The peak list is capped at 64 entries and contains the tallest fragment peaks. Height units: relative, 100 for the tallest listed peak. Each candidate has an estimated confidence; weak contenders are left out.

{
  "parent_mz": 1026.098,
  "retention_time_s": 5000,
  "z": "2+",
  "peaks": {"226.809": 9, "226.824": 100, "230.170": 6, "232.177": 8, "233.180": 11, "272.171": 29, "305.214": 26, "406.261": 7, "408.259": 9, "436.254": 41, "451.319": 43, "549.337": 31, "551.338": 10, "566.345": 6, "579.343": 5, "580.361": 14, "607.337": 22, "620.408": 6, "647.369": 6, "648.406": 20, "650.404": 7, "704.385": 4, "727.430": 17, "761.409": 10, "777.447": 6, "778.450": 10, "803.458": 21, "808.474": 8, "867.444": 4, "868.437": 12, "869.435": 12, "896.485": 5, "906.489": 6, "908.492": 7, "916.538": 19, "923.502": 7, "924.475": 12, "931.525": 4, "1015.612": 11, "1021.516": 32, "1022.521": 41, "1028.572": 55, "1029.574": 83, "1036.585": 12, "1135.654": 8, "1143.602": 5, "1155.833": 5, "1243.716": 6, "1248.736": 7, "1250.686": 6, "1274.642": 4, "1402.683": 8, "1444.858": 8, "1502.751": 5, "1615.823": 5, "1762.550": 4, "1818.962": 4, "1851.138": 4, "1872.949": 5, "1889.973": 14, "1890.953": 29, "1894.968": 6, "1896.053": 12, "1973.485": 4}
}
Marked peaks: 451.319 y1 +K[TMTpro], 566.345 y2 +D, 808.474 y4 +EI, 923.502 y5 +D, 1036.585 y6 +L, 1135.654 y7 +V, 1248.736 y8 +I, 1444.858 y10 +PV, 406.261 b1 +[TMTpro]-T, 607.337 b3 +SN, 704.385 b4 +P, 803.458 b5 +V, 916.538 b6 +I, 1015.612 b7 +V, 1243.716 b9 +LD, 579.343 a3, 305.214 intact tag
Interpretation: [TMTpro]-TSNPVIVLDEIDK[TMTpro]
Probability correct: 99%
PTMs: a TMTpro tag on the N-terminus and a TMTpro tag on K13
Theoretical neutral mass: 2050.1807 Da
Explained intensity: 23%
Bond coverage: 10 of 12
From protein: Lon protease 2 (lon2, Q6MGP8)
Protein positions: 420-432
Measured neutral mass: 2050.181 Da
Residues whose order the peaks leave open: S2-N3, E10-I11
Looks chimeric with: [TMTpro]-MLVEEDPGFFEK[TMTpro], 2+, precursor 1025.05. Ions: 549.337 b2, 580.361 y2, 648.406 b3, 727.430 y3, 777.447 b4, 906.489 b5, 931.525 y5, 1021.516 b6, 1028.572 y6, 1143.602 y7

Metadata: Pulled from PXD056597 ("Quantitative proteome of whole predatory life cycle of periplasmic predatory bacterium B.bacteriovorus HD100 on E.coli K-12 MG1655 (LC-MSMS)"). organism=Bdellovibrio bacteriovorus HD100. The sample: strain: HD100 and K-12 MG1655; material: cell pellet; genotype: wild type; medium: Ca/HEPES buffer. Proteolysis: trypsin. Instrument used: Orbitrap Fusion Lumos.